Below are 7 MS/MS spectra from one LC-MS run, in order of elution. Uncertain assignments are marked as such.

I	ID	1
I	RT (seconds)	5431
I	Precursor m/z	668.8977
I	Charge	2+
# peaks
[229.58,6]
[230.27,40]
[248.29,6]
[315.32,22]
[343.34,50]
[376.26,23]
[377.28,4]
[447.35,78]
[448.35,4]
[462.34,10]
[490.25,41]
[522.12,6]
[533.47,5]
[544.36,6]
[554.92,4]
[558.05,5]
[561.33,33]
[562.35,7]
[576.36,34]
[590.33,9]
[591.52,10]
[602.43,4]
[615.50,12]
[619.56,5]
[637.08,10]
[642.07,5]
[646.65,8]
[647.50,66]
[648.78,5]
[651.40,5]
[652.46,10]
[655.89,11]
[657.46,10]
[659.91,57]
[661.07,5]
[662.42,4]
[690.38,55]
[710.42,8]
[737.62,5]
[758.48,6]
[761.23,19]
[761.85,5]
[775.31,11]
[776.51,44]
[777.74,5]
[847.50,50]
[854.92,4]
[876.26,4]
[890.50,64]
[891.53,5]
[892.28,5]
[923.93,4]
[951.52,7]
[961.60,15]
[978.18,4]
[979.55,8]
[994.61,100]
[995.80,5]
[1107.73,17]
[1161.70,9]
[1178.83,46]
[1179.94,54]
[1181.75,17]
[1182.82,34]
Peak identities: 376.26 -> y1; 447.35 -> y2; 576.36 -> y3; 647.50 -> y4; 776.51 -> y5; 847.50 -> y6; 994.61 -> y7; 343.34 -> b1; 490.25 -> b2; 561.33 -> b3; 690.38 -> b4; 890.50 -> b6; 961.60 -> b7; 758.48 -> y5-H2O; 544.36 -> b3-NH3; 315.32 -> a1; 462.34 -> a2; 533.47 -> a3; 662.42 -> a4; 659.91 -> p-H2O++; 377.28 -> y1 isotope; 448.35 -> y2 isotope; 562.35 -> b3 isotope; 891.53 -> b6 isotope; 995.80 -> y7 isotope
Match: [TMT6plex]-LFAEAQ[Deamidated]AK[TMT6plex] (prob. 0.99)
PTMs: a TMT 6/10/11-plex tag on the N-terminus, deamidation on Q6 and a TMT 6/10/11-plex tag on K8 | Theoretical neutral mass: 1335.7804 Da | Observed mass: 1335.781 Da | Residues whose order the peaks leave open: none

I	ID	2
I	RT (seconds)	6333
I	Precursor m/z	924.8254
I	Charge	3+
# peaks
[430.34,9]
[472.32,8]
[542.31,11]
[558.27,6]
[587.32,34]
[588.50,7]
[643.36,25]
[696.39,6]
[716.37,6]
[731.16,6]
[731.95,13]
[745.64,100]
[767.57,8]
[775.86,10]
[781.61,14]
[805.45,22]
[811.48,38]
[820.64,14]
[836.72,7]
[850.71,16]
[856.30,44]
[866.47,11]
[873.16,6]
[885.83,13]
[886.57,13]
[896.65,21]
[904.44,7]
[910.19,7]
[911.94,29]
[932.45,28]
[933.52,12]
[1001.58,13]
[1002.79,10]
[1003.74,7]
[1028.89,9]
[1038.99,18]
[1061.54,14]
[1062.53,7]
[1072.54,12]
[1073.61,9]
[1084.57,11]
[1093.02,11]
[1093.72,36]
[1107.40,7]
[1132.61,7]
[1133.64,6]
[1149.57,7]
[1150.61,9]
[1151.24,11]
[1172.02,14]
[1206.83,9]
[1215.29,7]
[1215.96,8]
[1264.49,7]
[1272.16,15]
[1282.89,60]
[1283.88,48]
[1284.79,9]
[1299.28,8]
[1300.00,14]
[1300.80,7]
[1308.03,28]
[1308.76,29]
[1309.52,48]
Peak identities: 430.34 -> y4; 696.39 -> y6; 1001.58 -> y9; 1072.54 -> y10; 1282.89 -> y12; 820.64 -> y13++; 856.30 -> y14++; 1028.89 -> y17++; 1093.02 -> y18++; 1150.61 -> y19++; 1215.29 -> y20++; 472.32 -> b2; 587.32 -> b3; 716.37 -> b4; 932.45 -> b6; 1061.54 -> b7; 1132.61 -> b8; 745.64 -> b9++; 850.71 -> b11++; 1038.99 -> b15++; 1107.40 -> b16++; 1172.02 -> b17++; 781.61 -> b17+++; 805.45 -> b18+++; 1299.28 -> b20++; 542.31 -> y5-NH3; 811.48 -> y13-H2O++; 588.50 -> b3 isotope; 933.52 -> b6 isotope; 1062.53 -> b7 isotope; 1073.61 -> y10 isotope; 1283.88 -> y12 isotope
Match: [TMT6plex]-LEDETDEAK[TMT6plex]PLAAYAHEALAR picked at isotope +1 (prob. 0.99)
PTMs: a TMT 6/10/11-plex tag on the N-terminus and a TMT 6/10/11-plex tag on K9 | Theoretical neutral mass: 2770.4543 Da | Observed mass: 2771.454 Da (M+1 peak) | Residues whose order the peaks leave open: T5-D6, P10-L11, A13-A15, L19-A20

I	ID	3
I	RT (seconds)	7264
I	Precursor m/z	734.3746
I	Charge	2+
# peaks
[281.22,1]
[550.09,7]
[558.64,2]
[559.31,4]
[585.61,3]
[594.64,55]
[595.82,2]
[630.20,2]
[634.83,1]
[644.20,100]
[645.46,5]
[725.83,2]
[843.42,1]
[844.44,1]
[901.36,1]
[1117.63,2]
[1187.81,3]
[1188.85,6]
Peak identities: 281.22 -> y2; 843.42 -> b5; 1187.81 -> b9
Match: [TMT6plex]-IEEELGSEAVY (prob. 0.60); or something unlisted (prob. 0.40)
Observed mass: 1466.735 Da

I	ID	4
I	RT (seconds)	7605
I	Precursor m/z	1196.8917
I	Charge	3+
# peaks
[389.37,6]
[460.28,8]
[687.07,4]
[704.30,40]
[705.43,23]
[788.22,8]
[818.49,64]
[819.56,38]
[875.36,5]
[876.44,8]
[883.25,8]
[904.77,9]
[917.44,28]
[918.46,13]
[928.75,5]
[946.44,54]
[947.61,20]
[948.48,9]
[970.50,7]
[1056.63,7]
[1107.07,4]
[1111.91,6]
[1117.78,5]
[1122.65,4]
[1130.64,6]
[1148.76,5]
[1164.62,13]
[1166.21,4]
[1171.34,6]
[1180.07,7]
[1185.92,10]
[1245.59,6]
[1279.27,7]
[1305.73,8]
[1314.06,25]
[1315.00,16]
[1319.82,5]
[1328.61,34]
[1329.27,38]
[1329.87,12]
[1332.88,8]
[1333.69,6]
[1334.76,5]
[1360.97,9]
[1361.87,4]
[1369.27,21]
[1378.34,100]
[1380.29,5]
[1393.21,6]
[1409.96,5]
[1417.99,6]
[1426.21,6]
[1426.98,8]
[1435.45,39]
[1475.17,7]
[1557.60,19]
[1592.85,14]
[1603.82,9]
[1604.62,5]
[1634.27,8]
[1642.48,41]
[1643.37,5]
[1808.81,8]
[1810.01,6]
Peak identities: 389.37 -> y3; 460.28 -> y4; 704.30 -> y6; 818.49 -> y7; 917.44 -> y8; 1245.59 -> y11; 1332.88 -> y12; 1557.60 -> y29++; 788.22 -> b6; 875.36 -> b7; 946.44 -> b8; 1603.82 -> b14; 904.77 -> b16++; 705.43 -> y6 isotope; 819.56 -> y7 isotope; 918.46 -> y8 isotope; 947.61 -> b8 isotope; 1333.69 -> y12 isotope
Match: [TMT6plex]-TSGPSESAPSTENEGFM[Oxidation]ATESDNVVNPFAVDR picked at isotope +1 (prob. 0.70); or [TMT6plex]-TSGPSESAPSTEN[Deamidated]EGFM[Oxidation]ATESDNVVNPFAVDR (prob. 0.20)
The extra dalton could be deamidation or an isotope peak.
Observed mass: 3587.653 Da (M+1 peak)

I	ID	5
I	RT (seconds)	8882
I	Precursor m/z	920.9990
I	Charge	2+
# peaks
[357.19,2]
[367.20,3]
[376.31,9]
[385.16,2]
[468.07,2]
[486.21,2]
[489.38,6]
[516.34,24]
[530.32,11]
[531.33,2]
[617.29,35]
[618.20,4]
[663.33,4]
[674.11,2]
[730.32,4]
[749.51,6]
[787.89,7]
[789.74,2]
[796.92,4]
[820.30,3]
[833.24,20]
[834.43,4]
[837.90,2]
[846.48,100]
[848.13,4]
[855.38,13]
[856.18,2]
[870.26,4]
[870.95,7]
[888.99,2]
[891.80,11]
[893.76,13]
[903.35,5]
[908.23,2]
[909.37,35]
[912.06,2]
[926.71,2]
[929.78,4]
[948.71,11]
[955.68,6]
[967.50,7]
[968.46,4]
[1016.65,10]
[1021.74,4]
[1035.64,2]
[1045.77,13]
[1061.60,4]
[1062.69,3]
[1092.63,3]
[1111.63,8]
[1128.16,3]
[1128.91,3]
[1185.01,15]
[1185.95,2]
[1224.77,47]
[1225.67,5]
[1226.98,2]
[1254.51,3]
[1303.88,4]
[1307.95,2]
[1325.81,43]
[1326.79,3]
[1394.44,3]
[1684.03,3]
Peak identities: 516.34 -> y5; 617.29 -> y6; 893.76 -> y8; 1021.74 -> y9; 1092.63 -> y10; 749.51 -> b4; 948.71 -> b6; 1111.63 -> b7; 1224.77 -> b8; 1325.81 -> b9; 912.06 -> p-H2O++; 618.20 -> y6 isotope; 1225.67 -> b8 isotope; 1326.79 -> b9 isotope
Match: [TMT6plex]-NELYAQYITPSTVL (prob. 0.90)
PTMs: a TMT 6/10/11-plex tag on the N-terminus | Theoretical neutral mass: 1839.9821 Da | Observed mass: 1839.983 Da | Peptide ends: one end was not made by the enzyme | Residues whose order the peaks leave open: N1-Y4, P10-L14

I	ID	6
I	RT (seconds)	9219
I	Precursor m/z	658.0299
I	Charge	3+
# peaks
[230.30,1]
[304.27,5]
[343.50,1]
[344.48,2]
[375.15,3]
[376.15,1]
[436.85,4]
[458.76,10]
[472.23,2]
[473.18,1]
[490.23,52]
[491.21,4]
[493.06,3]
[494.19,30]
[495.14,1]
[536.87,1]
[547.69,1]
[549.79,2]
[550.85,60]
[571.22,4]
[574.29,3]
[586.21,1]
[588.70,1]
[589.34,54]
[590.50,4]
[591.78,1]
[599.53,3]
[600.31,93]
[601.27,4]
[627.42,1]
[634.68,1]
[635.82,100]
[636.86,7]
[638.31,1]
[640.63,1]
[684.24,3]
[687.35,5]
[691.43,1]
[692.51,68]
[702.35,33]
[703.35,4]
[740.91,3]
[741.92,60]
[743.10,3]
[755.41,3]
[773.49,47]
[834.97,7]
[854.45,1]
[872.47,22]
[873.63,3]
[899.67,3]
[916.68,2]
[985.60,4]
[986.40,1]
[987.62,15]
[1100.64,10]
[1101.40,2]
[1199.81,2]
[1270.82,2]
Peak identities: 304.27 -> y2; 375.15 -> y3; 490.23 -> y4; 589.34 -> y5; 702.35 -> y6; 773.49 -> y7; 872.47 -> y8; 436.85 -> y8++; 985.60 -> y9; 574.29 -> b3; 687.35 -> b4; 458.76 -> b6++; 987.62 -> b7; 494.19 -> b7++; 1100.64 -> b8; 550.85 -> b8++; 1199.81 -> b9; 600.31 -> b9++; 1270.82 -> b10; 635.82 -> b10++; 692.51 -> b11++; 741.92 -> b12++; 834.97 -> b14++; 899.67 -> b15++; 472.23 -> y4-H2O; 571.22 -> y5-H2O; 755.41 -> y7-H2O; 491.21 -> y4 isotope; 590.50 -> y5 isotope; 703.35 -> y6 isotope; 873.63 -> y8 isotope; 986.40 -> y9 isotope
Match: [TMT6plex]-MNVLNDALVAIVN[Deamidated]AER (prob. 0.90)
PTMs: a TMT 6/10/11-plex tag on the N-terminus and deamidation on N13 | Theoretical neutral mass: 1971.0662 Da | Observed mass: 1971.068 Da | Residues whose order the peaks leave open: M1-V3, N5-D6

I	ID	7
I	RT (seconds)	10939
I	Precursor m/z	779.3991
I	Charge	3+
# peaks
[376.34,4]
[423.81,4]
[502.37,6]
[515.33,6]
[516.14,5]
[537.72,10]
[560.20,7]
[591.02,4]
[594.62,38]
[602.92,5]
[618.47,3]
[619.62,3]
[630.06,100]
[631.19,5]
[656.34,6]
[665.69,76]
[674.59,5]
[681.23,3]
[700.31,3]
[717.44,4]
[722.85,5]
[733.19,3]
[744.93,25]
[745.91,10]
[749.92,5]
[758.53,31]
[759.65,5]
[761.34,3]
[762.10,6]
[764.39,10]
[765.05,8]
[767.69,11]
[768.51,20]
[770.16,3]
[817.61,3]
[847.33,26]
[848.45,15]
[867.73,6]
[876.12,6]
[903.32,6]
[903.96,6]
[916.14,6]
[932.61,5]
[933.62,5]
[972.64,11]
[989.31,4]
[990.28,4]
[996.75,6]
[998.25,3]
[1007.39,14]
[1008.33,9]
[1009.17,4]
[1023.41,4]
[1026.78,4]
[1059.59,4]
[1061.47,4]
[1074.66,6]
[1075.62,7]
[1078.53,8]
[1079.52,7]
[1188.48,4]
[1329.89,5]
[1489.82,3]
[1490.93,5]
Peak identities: 847.33 -> y8; 1007.39 -> y9; 1078.53 -> y10; 515.33 -> b3; 1074.66 -> b8; 537.72 -> b8++; 630.06 -> b10++; 1329.89 -> b11; 665.69 -> b11++; 1489.82 -> b12; 989.31 -> y9-H2O; 848.45 -> y8 isotope; 1008.33 -> y9 isotope; 1079.52 -> y10 isotope
Match: [TMT6plex]-TALPSFLDIAAC[Carbamidomethyl]PFADAQQA (prob. 0.90)
PTMs: a TMT 6/10/11-plex tag on the N-terminus and carbamidomethylation on C12 | Theoretical neutral mass: 2335.1721 Da | Observed mass: 2335.175 Da | Peptide ends: one end was not made by the enzyme | Residues whose order the peaks leave open: T1-L3, P4-D8, I9-A10, P13-A20

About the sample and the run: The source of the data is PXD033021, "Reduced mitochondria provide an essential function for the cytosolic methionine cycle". The origin of the sample is Paratrimastix pyriformis. Recorded for this sample: material: cells; tmt channels: differential centrifugation subcellular fractions (LOPIT). Digested with trypsin. Instrument and fragmentation method: Orbitrap Fusion, CID. Expect fragment mass errors of up to 0.5 m/z.